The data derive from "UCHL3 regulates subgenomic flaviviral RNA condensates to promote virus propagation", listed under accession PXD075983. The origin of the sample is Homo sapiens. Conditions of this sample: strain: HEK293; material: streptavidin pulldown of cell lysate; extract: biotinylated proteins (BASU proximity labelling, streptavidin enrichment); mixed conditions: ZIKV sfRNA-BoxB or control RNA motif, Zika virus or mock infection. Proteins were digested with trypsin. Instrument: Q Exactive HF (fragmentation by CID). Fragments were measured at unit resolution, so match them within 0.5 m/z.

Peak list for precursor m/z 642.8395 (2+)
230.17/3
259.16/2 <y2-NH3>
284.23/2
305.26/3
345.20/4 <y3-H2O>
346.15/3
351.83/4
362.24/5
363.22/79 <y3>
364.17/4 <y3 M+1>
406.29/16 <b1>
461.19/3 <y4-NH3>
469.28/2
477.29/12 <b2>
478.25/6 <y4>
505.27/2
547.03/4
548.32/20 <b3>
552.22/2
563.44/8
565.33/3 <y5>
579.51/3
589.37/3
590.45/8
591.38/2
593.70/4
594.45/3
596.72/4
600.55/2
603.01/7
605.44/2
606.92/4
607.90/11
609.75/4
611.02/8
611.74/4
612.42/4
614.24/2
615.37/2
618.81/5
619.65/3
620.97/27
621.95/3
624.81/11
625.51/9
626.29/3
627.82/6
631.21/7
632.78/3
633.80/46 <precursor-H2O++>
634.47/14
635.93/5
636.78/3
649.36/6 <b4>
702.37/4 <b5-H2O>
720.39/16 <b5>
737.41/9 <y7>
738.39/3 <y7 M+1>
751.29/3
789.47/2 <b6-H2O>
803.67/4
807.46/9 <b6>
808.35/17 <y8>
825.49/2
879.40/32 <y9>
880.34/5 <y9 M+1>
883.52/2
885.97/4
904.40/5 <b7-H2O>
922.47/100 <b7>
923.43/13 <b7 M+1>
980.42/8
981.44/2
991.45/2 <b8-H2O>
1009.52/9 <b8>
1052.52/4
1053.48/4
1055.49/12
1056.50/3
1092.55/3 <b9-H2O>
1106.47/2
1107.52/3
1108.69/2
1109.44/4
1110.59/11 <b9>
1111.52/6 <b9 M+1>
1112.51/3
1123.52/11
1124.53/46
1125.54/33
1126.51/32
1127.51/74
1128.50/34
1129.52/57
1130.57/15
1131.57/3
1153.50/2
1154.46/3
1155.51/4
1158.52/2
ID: (tmtpro)-TAATASDSTR [almost certain]
Modifications: a TMTpro tag on the N-terminus
Formula: C45[13C]7H90N14[15N]2O21
Calculated mass: 1283.6642 Da
Bond coverage: 9 of 9
Protein match: NEDD8-conjugating enzyme UBE2F (UBE2F, Q969M7)
Location: 19-28
Organism: Homo sapiens
Order not fixed by the main ion series: none